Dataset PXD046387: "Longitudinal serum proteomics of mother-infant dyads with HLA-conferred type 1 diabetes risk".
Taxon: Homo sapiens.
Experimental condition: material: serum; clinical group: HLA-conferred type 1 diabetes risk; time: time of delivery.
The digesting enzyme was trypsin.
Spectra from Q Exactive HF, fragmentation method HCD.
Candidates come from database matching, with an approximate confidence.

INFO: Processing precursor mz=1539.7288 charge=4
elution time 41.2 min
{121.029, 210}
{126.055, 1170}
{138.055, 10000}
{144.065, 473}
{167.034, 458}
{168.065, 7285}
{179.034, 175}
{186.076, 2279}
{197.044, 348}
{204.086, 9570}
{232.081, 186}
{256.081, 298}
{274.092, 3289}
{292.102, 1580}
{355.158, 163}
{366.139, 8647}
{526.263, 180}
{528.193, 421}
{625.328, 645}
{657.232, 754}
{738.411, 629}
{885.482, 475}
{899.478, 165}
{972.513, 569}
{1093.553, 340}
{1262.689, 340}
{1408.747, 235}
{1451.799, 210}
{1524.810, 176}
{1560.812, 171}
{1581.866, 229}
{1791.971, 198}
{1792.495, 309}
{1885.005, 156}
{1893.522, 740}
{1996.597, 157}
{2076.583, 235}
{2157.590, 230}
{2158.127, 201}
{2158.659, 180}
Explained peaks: none made
Assignment: no peptide assigned
Neutral mass: 6154.886 Da